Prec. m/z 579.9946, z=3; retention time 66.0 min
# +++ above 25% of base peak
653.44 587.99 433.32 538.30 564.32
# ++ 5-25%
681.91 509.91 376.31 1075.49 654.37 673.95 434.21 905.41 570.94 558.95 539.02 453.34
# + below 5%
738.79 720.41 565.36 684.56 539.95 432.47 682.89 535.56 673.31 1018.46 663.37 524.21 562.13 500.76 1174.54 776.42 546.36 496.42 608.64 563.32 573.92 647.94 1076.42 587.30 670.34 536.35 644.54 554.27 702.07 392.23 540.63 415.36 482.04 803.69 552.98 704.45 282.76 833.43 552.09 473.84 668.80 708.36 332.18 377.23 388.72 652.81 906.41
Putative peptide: [+229.1629]-GFENVELGVMGK[+229.1629]
Confidence: almost certain
Molecular formula: C72[13C]8H130N16[15N]2O22S; Calculated monoisotopic mass: 1736.9537 Da; Matched intensity: 79%; Observed mass: 1736.962 Da; Order not fixed by the main ion series: G1-E3, N4-V5
Annotation:
376.31: y1
377.23: y1 13C
433.32: y2
453.34: b6^2
500.76: b7-H2O^2
509.91: b7^2
538.30: b8^2
546.36: y3-H2O
563.32: b3
564.32: y3
565.36: y3 13C
587.99: b9^2
653.44: b10^2
663.37: y4
681.91: b11^2
720.41: y5
776.42: b5
905.41: b6
906.41: b6 13C
1018.46: b7
1075.49: b8
1076.42: b8 13C
1174.54: b9

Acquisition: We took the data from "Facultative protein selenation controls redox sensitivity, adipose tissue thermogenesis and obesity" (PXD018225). Sample origin: Mus musculus. Protein cleavage by trypsin. Fragment spectra were generated by CID and measured on LTQ Orbitrap Velos. Fragment m/z values are accurate only to about 0.5.